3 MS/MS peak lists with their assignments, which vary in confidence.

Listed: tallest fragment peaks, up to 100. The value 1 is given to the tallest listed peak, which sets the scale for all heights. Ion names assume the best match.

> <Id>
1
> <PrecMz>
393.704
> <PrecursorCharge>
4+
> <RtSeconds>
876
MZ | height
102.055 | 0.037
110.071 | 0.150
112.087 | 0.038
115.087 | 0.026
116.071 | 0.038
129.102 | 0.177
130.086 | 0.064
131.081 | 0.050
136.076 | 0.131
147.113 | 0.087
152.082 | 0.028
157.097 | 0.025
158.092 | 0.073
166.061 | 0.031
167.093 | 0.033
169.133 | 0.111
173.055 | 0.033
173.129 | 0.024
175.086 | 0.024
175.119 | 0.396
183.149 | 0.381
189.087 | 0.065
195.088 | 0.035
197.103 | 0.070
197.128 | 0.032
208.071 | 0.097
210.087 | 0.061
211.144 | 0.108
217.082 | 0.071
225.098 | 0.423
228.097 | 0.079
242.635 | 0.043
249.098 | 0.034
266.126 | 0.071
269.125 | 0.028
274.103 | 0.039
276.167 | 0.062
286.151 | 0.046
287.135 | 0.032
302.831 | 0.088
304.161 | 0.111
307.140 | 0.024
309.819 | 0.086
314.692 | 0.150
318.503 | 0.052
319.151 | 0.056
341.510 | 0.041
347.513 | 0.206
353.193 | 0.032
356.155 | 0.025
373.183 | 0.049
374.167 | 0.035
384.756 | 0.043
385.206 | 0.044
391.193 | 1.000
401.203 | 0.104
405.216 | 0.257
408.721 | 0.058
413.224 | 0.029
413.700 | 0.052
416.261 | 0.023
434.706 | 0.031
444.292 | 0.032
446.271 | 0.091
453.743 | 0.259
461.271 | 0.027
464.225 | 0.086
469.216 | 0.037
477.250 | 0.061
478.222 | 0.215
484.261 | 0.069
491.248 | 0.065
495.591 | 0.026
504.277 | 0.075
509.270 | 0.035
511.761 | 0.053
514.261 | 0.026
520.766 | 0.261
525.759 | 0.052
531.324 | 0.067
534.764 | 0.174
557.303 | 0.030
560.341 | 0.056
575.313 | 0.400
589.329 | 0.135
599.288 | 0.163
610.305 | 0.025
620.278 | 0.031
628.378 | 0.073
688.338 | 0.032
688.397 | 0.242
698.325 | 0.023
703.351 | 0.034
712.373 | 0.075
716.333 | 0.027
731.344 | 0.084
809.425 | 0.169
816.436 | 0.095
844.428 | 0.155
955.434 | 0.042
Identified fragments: 175.12 = y_1, 304.16 = y_2, 391.19 = y_3, 504.28 = y_4, 509.27 = y_8++, 610.31 = y_9++, 495.59 = y_11+++, 225.10 = b_2, 353.19 = b_3, 413.70 = b_6++, 955.43 = b_7, 478.22 = b_7++, 319.15 = b_7+++, 534.76 = b_8++, 158.09 = y_1-NH3, 286.15 = y_2-H2O, 287.14 = y_2-NH3, 373.18 = y_3-H2O, 374.17 = y_3-NH3, 469.22 = b_7-H2O++, 525.76 = b_8-H2O++, 197.10 = a_2, 514.26 = internal-DREL, 102.06 = imm. E, 110.07 = imm. H, 112.09 = imm. R-NH3
Candidate peptides:
- SHKW[Oxidation]DRELISER (90%)
Backbone bonds with an ion: 10 of 11
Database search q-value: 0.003
Source protein: Hemopexin (HPX, P02790)
Organism: Homo sapiens

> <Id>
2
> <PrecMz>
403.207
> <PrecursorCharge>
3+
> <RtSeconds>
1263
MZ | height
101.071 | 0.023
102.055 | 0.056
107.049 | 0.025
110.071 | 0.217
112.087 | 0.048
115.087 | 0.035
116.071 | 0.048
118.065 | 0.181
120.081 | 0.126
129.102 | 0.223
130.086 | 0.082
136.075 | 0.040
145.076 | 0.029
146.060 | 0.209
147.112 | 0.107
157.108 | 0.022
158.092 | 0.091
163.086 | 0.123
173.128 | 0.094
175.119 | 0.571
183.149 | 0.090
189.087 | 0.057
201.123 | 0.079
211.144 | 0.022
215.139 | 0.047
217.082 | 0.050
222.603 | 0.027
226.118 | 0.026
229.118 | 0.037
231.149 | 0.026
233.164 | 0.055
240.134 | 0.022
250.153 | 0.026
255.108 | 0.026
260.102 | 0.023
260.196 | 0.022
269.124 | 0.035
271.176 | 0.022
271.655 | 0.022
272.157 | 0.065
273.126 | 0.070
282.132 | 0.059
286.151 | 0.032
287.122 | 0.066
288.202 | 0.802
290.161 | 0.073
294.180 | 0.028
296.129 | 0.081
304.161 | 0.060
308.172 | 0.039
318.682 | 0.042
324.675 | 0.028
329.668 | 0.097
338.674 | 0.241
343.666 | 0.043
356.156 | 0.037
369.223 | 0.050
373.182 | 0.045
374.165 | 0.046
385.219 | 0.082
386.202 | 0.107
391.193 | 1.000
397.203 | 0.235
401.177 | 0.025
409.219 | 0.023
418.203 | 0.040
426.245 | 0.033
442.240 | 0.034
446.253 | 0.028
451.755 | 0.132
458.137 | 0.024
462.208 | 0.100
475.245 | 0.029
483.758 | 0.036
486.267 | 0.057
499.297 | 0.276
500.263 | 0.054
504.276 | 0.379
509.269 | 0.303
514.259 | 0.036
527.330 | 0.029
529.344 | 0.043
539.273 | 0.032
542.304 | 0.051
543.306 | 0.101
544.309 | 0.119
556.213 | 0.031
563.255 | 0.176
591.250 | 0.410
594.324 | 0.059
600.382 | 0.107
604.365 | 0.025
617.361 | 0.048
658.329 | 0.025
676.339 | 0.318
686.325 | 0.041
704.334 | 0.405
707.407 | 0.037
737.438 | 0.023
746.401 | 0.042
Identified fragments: 175.12 = y_1, 304.16 = y_2, 391.19 = y_3, 504.28 = y_4, 617.36 = y_5, 746.40 = y_6, 451.76 = y_7++, 509.27 = y_8++, 462.21 = b_3, 591.25 = b_4, 296.13 = b_4++, 704.33 = b_5, 157.11 = y_1-H2O, 158.09 = y_1-NH3, 286.15 = y_2-H2O, 373.18 = y_3-H2O, 374.17 = y_3-NH3, 486.27 = y_4-H2O, 500.26 = y_8-H2O++, 222.60 = b_3-H2O++, 287.12 = b_4-H2O++, 686.33 = b_5-H2O, 343.67 = b_5-H2O++, 163.09 = a_1, 563.26 = a_4, 676.34 = a_5, 397.20 = prec-H2O+++, 173.13 = internal-IS-CO, 189.09 = internal-SE-CO, 201.12 = internal-IS, 217.08 = internal-SE, 401.18 = internal-DRE, 514.26 = internal-DREL, 102.06 = imm. E, 112.09 = imm. R-NH3
Candidate peptides:
- W[Trp->Kynurenin]DRELISER (90%)
Backbone bonds with an ion: 8 of 8
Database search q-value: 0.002
Source protein: Hemopexin (HPX, P02790)
Organism: Homo sapiens

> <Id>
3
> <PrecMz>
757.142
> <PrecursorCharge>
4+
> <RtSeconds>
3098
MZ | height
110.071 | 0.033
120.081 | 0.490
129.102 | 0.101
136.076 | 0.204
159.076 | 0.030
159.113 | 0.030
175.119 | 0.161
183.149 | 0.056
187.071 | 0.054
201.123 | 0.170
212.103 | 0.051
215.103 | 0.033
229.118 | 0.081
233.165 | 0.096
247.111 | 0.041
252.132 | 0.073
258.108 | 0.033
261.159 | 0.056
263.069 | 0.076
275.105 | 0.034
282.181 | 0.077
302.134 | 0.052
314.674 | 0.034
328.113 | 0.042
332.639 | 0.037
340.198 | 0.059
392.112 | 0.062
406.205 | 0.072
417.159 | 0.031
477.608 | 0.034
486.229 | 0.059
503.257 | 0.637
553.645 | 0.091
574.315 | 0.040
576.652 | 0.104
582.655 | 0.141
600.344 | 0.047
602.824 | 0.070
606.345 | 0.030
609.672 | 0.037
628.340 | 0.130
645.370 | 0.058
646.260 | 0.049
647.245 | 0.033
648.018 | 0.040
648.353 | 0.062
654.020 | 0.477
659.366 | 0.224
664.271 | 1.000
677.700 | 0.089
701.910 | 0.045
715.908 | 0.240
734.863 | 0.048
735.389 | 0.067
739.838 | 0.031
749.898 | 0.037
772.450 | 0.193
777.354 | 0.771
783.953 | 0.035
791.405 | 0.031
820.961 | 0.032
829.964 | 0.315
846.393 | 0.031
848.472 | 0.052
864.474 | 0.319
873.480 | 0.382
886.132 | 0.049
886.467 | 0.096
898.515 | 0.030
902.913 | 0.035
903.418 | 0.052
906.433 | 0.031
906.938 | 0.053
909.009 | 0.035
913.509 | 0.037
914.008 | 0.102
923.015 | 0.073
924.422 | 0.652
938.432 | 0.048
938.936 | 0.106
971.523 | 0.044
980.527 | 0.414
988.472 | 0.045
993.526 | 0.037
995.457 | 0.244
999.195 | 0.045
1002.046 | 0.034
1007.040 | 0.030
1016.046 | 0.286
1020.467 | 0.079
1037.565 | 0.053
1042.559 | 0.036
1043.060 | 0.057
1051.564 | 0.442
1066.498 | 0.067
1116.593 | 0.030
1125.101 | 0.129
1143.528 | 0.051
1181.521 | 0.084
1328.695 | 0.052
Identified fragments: none made
Candidate peptides: unassigned

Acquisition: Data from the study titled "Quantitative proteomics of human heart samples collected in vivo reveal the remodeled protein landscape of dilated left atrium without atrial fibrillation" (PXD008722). The analysed material came from Homo sapiens. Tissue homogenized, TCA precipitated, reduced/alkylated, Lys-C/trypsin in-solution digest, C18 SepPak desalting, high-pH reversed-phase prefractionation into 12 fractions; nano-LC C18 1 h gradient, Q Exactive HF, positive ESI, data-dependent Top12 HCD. Digestion was done with trypsin. Fragmentation = HCD.